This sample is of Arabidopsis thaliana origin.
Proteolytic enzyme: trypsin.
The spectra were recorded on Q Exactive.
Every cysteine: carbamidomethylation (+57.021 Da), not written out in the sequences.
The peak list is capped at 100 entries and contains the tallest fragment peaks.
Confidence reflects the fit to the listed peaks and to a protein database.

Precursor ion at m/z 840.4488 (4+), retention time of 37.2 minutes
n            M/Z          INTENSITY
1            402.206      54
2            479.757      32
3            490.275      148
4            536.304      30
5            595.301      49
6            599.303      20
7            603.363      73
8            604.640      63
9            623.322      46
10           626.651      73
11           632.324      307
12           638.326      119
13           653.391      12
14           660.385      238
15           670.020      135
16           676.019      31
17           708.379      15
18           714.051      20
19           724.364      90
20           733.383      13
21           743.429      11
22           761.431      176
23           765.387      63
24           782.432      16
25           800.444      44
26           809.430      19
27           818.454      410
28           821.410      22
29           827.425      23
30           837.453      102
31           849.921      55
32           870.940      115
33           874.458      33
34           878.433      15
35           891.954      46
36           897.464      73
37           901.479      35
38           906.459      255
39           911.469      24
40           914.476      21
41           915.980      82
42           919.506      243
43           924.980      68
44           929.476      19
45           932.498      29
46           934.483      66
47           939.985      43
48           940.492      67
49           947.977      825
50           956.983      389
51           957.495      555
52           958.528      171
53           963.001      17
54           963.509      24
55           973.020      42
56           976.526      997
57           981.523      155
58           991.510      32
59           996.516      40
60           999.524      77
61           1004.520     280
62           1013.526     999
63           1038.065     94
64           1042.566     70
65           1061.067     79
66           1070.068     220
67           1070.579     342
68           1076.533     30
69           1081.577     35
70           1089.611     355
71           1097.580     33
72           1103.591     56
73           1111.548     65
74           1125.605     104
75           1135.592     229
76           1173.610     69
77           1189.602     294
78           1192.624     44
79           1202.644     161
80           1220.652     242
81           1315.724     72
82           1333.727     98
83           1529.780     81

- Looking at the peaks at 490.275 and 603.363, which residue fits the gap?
  A gap of 113.088 fits leucine or isoleucine (L/I), residue mass 113.084.

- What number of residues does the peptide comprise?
  32 residues long.

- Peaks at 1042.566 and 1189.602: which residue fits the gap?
  The distance between the peaks is 147.036, which fits the residue mass of methionine (M) with oxidation, 147.035.

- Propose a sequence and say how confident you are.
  {"ITGPVGKEM[+15.9949]LM[+15.9949]PKDPNATIIMLGTGTGIAPFR": "confident"}

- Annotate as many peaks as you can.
  y10-H2O²⁺ 479.757; y4 490.275; y11-H2O²⁺ 536.304; b11²⁺ 595.301; y5 603.363; b17³⁺ 604.640; int(PKDPNA) 623.322; b18³⁺ 638.326; y6 660.385; b19³⁺ 676.019; y7-H2O 743.429; y7 761.431; b14²⁺ 765.387; y8-H2O 800.444; y8 818.454; b16²⁺ 870.940; b17-H2O²⁺ 897.464; a9 901.479; b17²⁺ 906.459; b9-H2O 911.469; y9 919.506; b9 929.476; b18-H2O²⁺ 947.977; b18²⁺ 956.983; y19²⁺ 973.020; y10 976.526; b19-H2O²⁺ 1004.520; b19²⁺ 1013.526; b10 1042.566; b20-H2O²⁺ 1061.067; b20²⁺ 1070.068; b20²⁺ isotope 1070.579; y11 1089.611; b11-CH4SO 1125.605; b21²⁺ 1135.592; b11 1189.602; y12-H2O 1202.644; y12 1220.652; y13-H2O 1315.724; y13 1333.727; b14 1529.780